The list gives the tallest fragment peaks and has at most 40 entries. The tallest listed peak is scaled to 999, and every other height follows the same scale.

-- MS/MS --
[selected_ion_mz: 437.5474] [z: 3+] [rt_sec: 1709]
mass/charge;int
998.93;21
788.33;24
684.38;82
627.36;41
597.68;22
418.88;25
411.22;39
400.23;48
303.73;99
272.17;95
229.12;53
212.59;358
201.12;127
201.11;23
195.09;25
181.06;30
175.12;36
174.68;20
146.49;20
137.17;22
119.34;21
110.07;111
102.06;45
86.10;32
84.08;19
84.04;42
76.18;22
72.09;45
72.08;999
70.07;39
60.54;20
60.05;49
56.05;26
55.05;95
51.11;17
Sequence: VENM[Oxidation]HGNIQPR (very high)
Modifications: oxidation on M4 | Molecular formula: C53H87N19O18S | Intensity explained: 65% | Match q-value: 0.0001 | Order not shown by the fragments: V1-E2, N3-M4, N7-I8
Peak identities:
175.12 → y1
272.17 → y2
400.23 → y3
627.36 → y5
684.38 → y6
411.22 → y7++
229.12 → b2
201.12 → a2
195.09 → int HG
70.07 → P immonium
72.08 → V immonium
84.04 → E-H2O immonium
86.10 → L/I immonium
102.06 → E immonium
110.07 → H immonium

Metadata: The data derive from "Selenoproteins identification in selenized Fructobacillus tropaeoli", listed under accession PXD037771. The specimen is from Fructobacillus tropaeoli. Cell-free extract separated by SEC (Superdex 200) with ICP-MS detection of Se; main peak collected, reduced (DTT), alkylated (iodoacetamide), trypsin digested on filter; nanoLC C18 90 min gradient, Q Exactive HF MS/MS. Cleavage enzyme: trypsin. Acquisition: HCD on Q Exactive HF.